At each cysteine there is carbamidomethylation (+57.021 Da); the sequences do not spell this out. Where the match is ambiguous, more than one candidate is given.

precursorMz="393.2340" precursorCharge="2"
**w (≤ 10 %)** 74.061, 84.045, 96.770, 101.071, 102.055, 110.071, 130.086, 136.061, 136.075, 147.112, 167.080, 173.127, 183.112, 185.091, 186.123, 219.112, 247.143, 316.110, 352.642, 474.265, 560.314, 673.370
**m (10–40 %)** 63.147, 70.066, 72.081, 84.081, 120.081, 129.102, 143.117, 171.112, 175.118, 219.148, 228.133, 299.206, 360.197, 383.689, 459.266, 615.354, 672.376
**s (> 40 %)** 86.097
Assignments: immonium V (72.081), immonium L/I (86.097), a2 (143.117), b2 (171.112), y1 (175.118), b3 (228.133), y3 (360.197), y4 (459.266), y6 (615.354), y7 (672.376)
First choice: LGGVVANR
Estimated probability: 99%
PTMs: none | Calculated monoisotopic mass: 784.4555 Da | Explained intensity: 55% | Bonds covered: 6 of 7 | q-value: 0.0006

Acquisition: For digestion, trypsin was used. How were the spectra acquired? On Q Exactive, using HCD.